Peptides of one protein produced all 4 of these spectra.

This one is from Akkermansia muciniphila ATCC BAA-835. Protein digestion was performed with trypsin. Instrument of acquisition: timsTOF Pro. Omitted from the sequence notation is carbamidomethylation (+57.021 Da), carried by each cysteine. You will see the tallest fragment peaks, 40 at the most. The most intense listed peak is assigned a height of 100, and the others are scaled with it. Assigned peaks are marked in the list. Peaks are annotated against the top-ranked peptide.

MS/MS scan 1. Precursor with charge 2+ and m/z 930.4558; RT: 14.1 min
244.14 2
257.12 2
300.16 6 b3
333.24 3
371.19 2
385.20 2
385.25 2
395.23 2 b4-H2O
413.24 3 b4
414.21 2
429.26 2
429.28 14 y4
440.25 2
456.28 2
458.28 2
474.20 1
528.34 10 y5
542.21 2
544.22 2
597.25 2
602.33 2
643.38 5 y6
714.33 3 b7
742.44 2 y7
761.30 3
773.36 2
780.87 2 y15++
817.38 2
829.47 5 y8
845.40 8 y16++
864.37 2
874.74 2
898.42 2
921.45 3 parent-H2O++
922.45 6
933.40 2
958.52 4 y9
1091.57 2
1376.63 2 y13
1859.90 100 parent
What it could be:
  VAELADDGMESVDVPGKK: very high, 99%

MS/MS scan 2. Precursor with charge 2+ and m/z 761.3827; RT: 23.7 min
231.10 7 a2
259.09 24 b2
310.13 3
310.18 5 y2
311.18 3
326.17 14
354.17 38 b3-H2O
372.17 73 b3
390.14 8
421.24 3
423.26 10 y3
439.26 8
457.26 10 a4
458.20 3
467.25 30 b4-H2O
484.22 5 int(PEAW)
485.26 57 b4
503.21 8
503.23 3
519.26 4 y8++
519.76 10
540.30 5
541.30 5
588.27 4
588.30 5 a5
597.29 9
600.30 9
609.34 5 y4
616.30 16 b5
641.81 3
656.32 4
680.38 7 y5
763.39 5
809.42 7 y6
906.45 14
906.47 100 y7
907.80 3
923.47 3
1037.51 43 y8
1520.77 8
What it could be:
  EELIMPEAWLYK: very high, 99%

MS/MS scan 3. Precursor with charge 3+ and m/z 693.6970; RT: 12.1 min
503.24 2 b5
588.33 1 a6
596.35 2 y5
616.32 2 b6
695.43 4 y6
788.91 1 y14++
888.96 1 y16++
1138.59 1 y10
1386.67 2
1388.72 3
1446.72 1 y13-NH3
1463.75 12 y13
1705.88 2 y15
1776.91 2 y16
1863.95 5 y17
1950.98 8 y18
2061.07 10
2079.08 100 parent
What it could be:
  KSSAEIPVEEAQDVPARPR: very high, 99%

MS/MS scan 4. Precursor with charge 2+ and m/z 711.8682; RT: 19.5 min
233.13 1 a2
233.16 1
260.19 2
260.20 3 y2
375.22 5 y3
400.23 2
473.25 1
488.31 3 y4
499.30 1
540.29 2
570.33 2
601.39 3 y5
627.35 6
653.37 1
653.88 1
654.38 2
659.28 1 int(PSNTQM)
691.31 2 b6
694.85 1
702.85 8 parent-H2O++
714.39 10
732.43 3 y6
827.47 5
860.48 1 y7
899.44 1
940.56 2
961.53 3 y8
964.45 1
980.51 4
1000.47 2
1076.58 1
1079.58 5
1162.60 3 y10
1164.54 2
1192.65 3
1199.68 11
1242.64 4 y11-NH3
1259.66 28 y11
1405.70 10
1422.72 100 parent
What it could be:
  YPSNTQMLLDLK: very high, 99%

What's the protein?
Transcription termination factor Rho (rho, B2UQ10).

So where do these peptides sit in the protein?
VAELADDGMESVDVPGKK (63-80), KSSAEIPVEEAQDVPARPR (84-102), EELIMPEAWLYK (607-618), YPSNTQMLLDLK (645-656).

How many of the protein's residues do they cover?
Coverage = 61/659 residues = 9%.